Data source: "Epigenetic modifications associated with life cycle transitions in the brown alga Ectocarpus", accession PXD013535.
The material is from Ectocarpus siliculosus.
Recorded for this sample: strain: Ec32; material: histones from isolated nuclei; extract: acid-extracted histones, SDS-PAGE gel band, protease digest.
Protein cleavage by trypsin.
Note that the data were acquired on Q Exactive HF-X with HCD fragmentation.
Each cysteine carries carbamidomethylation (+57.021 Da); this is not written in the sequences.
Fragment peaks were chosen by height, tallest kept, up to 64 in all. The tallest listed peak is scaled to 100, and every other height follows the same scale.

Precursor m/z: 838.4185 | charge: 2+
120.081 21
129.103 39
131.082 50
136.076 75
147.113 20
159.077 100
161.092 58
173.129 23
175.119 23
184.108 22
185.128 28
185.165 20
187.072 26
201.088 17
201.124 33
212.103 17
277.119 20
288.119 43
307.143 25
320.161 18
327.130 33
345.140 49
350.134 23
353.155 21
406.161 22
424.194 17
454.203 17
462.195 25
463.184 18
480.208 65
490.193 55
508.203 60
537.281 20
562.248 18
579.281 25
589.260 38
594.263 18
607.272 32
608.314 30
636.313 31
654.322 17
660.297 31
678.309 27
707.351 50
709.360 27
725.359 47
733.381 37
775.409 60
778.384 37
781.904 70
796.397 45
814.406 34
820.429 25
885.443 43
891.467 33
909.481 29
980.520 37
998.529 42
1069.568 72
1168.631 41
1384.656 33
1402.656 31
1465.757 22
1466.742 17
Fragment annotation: 161.092 y2+ +AA, 814.406 y9+, 885.443 y10+ +A, 998.529 y11+ +L, 1069.568 y12+ +A, 1168.631 y13+ +V, 159.077 b2+ +SA, 288.119 b3+ +E, 345.140 b4+ +G, 508.203 b5+ +Y, 607.272 b6+ +V, 678.309 b7+ +A, 1402.656 b15+, 796.397 y9-H2O+, 980.520 y11-H2O+, 327.130 b4-H2O+, 490.193 b5-H2O+, 589.260 b6-H2O+, 660.297 b7-H2O+, 1384.656 b15-H2O+, 131.082 a2+, 480.208 a5+, 579.281 a6+, 173.129 internal SI-CO, 185.128 internal AL, 187.072 internal EG, 201.088 internal AE, 201.124 internal SI, 320.161 internal GYV, 350.134 internal EGY, 353.155 internal AGSH, 136.076 immonium Y
Candidates:
1. SAEGYVALAGSHATSIAA (firm)
Modified residues: none | Molecular formula: C72H114N20O26 | Intensity explained: 59% | Backbone bonds with an ion: 10 of 17 | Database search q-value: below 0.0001 | Observed mass: 1674.822 Da | Order not shown by the fragments: S1-A2, G10-S15